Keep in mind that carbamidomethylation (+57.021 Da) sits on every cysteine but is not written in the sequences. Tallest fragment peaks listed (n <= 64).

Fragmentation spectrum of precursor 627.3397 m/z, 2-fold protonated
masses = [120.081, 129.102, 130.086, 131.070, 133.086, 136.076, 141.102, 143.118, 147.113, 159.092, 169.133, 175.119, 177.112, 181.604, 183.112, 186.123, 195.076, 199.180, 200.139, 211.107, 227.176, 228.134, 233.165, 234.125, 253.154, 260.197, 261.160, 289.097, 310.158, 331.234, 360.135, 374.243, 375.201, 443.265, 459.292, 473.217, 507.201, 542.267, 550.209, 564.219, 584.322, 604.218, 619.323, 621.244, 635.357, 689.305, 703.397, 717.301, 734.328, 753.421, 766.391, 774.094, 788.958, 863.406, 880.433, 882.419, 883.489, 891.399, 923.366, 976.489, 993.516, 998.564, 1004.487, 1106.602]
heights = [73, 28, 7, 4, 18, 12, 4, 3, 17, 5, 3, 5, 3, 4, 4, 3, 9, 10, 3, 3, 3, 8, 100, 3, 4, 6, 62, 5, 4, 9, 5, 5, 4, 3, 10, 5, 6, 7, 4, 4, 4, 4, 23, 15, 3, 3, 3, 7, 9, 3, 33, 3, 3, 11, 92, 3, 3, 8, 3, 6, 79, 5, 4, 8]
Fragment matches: 147.113 = y1+; 260.197 = y2+; 331.234 = y3+; 459.292 = y4+; 619.323 = y5+; 766.391 = y6+; 880.433 = y7+; 993.516 = y8+; 1106.602 = y9+; 261.160 = b2+; 374.243 = b3+; 635.357 = b5+; 129.102 = y1-H2O+; 130.086 = y1-NH3+; 863.406 = y7-NH3+; 233.165 = a2+; 199.180 = int LI-CO; 200.139 = int IN-CO; 227.176 = int LI; 228.134 = int IN; 289.097 = int CQ; 360.135 = int CQA; 375.201 = int INF; 473.217 = int CQAI; 507.201 = int FCQA; 550.209 = int NFCQ; 120.081 = imm(F)
What it could be:
- FLINFCQAIK [very high]
Modified residues: only the fixed ones
Chemical formula: C59H92N14O14S
Matched intensity: 76%
Bonds covered: 9 of 9
From protein: Eukaryotic translation initiation factor 3 subunit L (eIF3l, Q9VTU4)
Measured neutral mass: 1252.665 Da
Termini: one end was not made by the enzyme
Order taken from the database: none

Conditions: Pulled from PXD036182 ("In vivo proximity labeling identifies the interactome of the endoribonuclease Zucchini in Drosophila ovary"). Species of origin: Drosophila melanogaster. Sample conditions: material: ovary; extract: streptavidin-enriched biotinylated peptides. Enzyme: trypsin. Instrument: Orbitrap Eclipse (fragmentation by HCD).